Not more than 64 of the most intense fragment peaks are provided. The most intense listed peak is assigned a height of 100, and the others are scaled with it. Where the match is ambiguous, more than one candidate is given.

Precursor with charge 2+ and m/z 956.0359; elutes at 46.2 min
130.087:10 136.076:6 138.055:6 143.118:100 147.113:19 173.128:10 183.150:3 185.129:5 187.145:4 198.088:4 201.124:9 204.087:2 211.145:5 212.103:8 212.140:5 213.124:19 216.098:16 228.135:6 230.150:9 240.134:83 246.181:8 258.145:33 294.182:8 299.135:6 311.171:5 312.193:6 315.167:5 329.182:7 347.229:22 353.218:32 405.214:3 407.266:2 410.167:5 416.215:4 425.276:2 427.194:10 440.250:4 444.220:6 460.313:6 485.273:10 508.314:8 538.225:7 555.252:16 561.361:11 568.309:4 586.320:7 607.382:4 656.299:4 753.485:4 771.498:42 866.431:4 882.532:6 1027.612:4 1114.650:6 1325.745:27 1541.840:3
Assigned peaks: y1 +K at 147.113, y2 +V at 246.181, y3 +T at 347.229, y4 +I at 460.313, y5 +T at 561.361, y7 +PL at 771.498, y9 +QQ at 1027.612, y10 +S at 1114.650, y12 +PN at 1325.745, b2 +[+57.0215]-LS at 258.145, b4 +IN at 485.273, b5 +T at 586.320, y1-NH3 at 130.087, y7-H2O at 753.485, y8-NH3 at 882.532, b2-H2O at 240.134, b3-H2O at 353.218, b5-H2O at 568.309, b8-H2O at 866.431, a1 at 143.118, a2 at 230.150, internal SI-CO at 173.128, internal PL-CO at 183.150, internal NT-H2O at 198.088, internal SI at 201.124, internal PL at 211.145, internal PN at 212.103, internal NT at 216.098, internal IN at 228.135, internal PLT-H2O at 294.182, internal PNS at 299.135, internal INT-H2O at 311.171, internal PLT at 312.193, internal SIN at 315.167, internal INT at 329.182, internal SINT at 416.215, internal PLTI at 425.276, internal NTPN at 427.194, internal QPLT at 440.250, internal PNSQQ at 555.252
First choice: [+57.0215]-LSINTPNSQQPLTITVK (confidence 0.75)

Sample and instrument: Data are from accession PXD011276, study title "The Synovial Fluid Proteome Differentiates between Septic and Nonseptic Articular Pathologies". Species: Equus caballus. Conditions of this sample: material: synovial fluid; health: healthy; collection: post mortem, abattoir; extract: ProteoMiner low-abundance protein enrichment, on-bead tryptic digest. Protein cleavage by trypsin. Data were collected on Q Exactive.